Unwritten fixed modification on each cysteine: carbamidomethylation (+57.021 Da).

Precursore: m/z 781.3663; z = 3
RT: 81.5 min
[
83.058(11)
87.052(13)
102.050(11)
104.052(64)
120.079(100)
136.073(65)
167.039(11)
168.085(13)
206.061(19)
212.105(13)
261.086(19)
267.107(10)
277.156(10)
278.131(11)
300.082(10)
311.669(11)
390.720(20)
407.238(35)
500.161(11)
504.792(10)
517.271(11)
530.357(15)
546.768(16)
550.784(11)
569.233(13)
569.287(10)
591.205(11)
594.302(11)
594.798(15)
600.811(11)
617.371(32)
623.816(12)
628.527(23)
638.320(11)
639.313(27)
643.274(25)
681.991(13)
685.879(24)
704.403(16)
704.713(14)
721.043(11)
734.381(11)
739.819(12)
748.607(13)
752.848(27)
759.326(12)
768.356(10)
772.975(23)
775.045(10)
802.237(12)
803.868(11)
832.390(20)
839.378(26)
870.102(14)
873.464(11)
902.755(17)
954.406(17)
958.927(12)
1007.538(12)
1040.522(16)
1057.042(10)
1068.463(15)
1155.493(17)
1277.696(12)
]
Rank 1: HGVLPIYMEFSNDAEETFSR (confidence 99%)
PTMs: none
Monoisotopic mass: 2341.0685 Da
Intensity explained: 45%
Bond coverage: 10 of 19
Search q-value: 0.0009
From protein: Pyruvate kinase (L484_023313, W9RWF7)
Residues: 512-531
Annotated peaks:
[
83.058(11) = none
87.052(13) = none
102.050(11) = none
104.052(64) = imm(M)
120.079(100) = imm(F)
136.073(65) = imm(Y)
167.039(11) = none
168.085(13) = none
206.061(19) = none
212.105(13) = none
261.086(19) = none
267.107(10) = none
277.156(10) = int IY
278.131(11) = none
300.082(10) = none
311.669(11) = none
390.720(20) = b_7^2
407.238(35) = b_4
500.161(11) = none
504.792(10) = none
517.271(11) = none
530.357(15) = none
546.768(16) = none
550.784(11) = none
569.233(13) = y_10-H2O^2
569.287(10) = none
591.205(11) = none
594.302(11) = b_10^2
594.798(15) = none
600.811(11) = none
617.371(32) = b_6
623.816(12) = none
628.527(23) = none
638.320(11) = none
639.313(27) = y_5
643.274(25) = y_11-NH3^2
681.991(13) = none
685.879(24) = none
704.403(16) = none
704.713(14) = none
721.043(11) = none
734.381(11) = none
739.819(12) = none
748.607(13) = none
752.848(27) = none
759.326(12) = none
768.356(10) = y_6
772.975(23) = none
775.045(10) = none
802.237(12) = none
803.868(11) = none
832.390(20) = none
839.378(26) = y_7
870.102(14) = none
873.464(11) = none
902.755(17) = none
954.406(17) = y_8
958.927(12) = b_17-NH3^2
1007.538(12) = none
1040.522(16) = b_9
1057.042(10) = none
1068.463(15) = y_9
1155.493(17) = y_10
1277.696(12) = none
]

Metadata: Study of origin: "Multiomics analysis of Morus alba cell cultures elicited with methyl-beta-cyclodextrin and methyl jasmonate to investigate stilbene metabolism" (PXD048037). Sample species: Morus alba. Experimental condition: material: suspension culture cells; extract: total protein, phenol extraction, tryptic digest. Digestion of the proteins employed trypsin. Run on 6550 iFunnel Q-TOF LC/MS, fragmented with CID.